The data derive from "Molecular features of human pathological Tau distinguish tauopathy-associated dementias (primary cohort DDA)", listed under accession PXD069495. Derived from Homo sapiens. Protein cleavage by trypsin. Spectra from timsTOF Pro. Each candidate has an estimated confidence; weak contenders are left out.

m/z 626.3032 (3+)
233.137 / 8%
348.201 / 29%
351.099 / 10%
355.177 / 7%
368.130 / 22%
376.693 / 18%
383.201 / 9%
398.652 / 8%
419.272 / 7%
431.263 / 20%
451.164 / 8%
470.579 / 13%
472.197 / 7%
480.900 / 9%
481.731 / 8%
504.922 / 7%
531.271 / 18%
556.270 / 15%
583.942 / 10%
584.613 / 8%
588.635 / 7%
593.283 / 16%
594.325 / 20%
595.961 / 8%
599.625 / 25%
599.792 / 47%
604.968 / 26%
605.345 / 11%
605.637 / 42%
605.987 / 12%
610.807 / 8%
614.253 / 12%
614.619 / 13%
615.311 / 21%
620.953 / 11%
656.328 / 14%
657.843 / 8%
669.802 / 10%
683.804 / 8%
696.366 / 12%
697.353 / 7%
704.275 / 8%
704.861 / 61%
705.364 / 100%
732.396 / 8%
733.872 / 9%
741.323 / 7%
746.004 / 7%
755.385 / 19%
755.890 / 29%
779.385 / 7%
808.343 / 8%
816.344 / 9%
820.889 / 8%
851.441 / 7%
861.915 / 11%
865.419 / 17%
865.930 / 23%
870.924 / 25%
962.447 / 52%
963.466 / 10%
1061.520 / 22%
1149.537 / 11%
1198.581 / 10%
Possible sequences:
  M[Oxidation]GYTPLHVGC[Propionamide]HYGNIK (0.99)
Calculated monoisotopic mass: 1875.8760 Da; Intensity explained: 53%; Bonds covered: 9 of 15; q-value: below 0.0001; Protein: Ankyrin-3 (ANK3, Q12955); Protein positions: 729-744; Measured neutral mass: 1875.888 Da; Order not fixed by the main ion series: G2-Y3, G9-H11, G13-K16
Peaks accounted for: 348.201: internal-PLH, 368.130: b3, 431.263: y4, 451.164: b4-H2O, 472.197: internal-HYGN, 481.731: y8++, 531.271: y9++, 594.325: y5, 599.792: y10++, 604.968: p-CH4SO+++, 615.311: b6-CH4SO, 656.328: y11++, 704.861: y12++, 705.364: y12++ isotope, 755.385: y13++, 755.890: y13++ isotope, 851.441: b8-CH4SO, 865.419: y15++, 962.447: y8, 1061.520: y9, 1198.581: y10